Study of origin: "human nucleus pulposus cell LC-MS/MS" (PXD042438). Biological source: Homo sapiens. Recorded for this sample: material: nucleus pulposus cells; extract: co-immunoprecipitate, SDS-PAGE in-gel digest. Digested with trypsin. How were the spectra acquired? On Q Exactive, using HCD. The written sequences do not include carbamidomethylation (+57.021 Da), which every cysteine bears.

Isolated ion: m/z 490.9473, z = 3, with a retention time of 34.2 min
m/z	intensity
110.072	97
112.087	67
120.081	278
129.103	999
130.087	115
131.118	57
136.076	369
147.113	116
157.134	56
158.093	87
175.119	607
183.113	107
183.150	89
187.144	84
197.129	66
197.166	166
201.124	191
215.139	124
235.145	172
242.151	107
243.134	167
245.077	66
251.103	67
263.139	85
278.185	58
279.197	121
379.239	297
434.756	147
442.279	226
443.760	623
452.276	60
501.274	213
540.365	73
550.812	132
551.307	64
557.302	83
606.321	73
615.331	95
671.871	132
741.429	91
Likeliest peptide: KLEVN[+0.9840]EAELLRR, very high, 99%
PTMs: deamidation on N5
Monoisotopic mass: 1469.8202 Da
Precursor mass error: -0.1 ppm
Explained intensity: 39%
Cleavages seen: 8 of 11
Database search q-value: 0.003
Order not shown by the fragments: A7-E8, L9-R11
Fragment ions:
m/z 112.087: R-NH3 immonium
m/z 158.093: y1-NH3
m/z 175.119: y1
m/z 279.197: y4++
m/z 379.239: y6++
m/z 434.756: y7-H2O++
m/z 443.760: y7++
m/z 501.274: y8++
m/z 540.365: y4-NH3
m/z 550.812: y9++
m/z 606.321: y10-H2O++
m/z 615.331: y10++
m/z 671.871: y11++